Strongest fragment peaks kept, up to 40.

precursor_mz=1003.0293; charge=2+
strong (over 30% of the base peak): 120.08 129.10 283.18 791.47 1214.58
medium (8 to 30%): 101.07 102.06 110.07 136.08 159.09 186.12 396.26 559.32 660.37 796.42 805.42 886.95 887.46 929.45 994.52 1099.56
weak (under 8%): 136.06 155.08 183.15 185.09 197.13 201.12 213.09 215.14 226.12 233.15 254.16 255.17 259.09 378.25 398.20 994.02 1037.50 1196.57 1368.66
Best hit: RPSSISWDGLDPGKLYTL (prob. 0.90)
Cleavages seen: 7 of 17
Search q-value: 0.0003
Neutral mass: 2004.044 Da
Explained peaks:
- imm Y, 136.08
- internal PG, 155.08
- imm W, 159.09
- internal PS, 185.09
- internal GK, 186.12
- internal SI, 201.12
- internal DP, 213.09
- y2-H2O+, 215.14
- y2+, 233.15
- b2+, 254.16
- internal PGK, 283.18
- internal PGKL, 396.26
- internal DPGK, 398.20
- internal PGKLY, 559.32
- internal PGKLYT, 660.37
- y7+, 791.47
- b7-H2O+, 796.42
- b15++, 805.42
- b16++, 886.95
- b16++ isotope, 887.46
- b8+, 929.45
- parent-H2O++, 994.02
- parent-H2O++ isotope, 994.52
- b10+, 1099.56
- b11-H2O+, 1196.57
- b11+, 1214.58
- b13+, 1368.66

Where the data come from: The biological material was derived from Mus musculus. Heat-stabilized tissue extracted with 0.5% acetic acid or 6 M urea, 10 kDa MWCO filtration, C8 StageTips, no reduction/alkylation; nano-LC C18 160 min gradient on Q Exactive/QE HF, top6 HCD DDA. Experimental condition: material: brain; strain: C57BL/KS; genotype: Lepr db/+; health: lean control; time: age 15 weeks. The peptides under study were measured in the absence of a protease digestion step. MS/MS fragmentation: HCD.